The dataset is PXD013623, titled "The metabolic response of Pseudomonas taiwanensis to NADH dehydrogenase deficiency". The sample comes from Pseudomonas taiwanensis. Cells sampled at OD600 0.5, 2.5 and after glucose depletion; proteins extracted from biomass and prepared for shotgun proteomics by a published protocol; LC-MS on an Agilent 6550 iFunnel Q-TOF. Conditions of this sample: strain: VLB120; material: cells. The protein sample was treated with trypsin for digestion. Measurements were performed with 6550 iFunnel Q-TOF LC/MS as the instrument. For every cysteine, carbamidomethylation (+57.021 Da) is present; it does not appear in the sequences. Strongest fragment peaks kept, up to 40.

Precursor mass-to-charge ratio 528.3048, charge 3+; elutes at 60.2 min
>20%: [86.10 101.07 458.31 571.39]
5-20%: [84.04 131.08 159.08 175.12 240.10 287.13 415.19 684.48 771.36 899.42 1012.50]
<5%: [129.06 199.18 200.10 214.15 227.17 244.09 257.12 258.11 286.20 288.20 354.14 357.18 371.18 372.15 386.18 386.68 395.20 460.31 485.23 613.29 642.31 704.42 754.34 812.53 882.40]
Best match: SAQQLNEQLLGLLR
Conf.: 0.90
Mods: none | Mass error: +5.5 ppm | Explained intensity: 92% | Bonds covered: 10 of 13 | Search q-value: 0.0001 | Order not shown by the fragments: S1-A2, L5-N6, G11-L12
Assigned peaks:
- 175.12: y1
- 288.20: y2
- 458.31: y4
- 571.39: y5
- 286.20: y5²⁺
- 684.48: y6
- 812.53: y7
- 159.08: b2
- 287.13: b3
- 415.19: b4
- 642.31: b6
- 771.36: b7
- 899.42: b8
- 1012.50: b9
- 754.34: b7-NH3
- 882.40: b8-NH3
- 131.08: a2
- 199.18: internal LL-CO
- 200.10: internal AQ
- 227.17: internal LL
- 240.10: internal EQ-H2O
- 244.09: internal NE
- 257.12: internal QQ
- 258.11: internal EQ
- 354.14: internal NEQ-H2O
- 357.18: internal LNE
- 372.15: internal NEQ
- 485.23: internal QLNE
- 84.04: imm. E-H2O
- 86.10: imm. L/I
- 101.07: imm. Q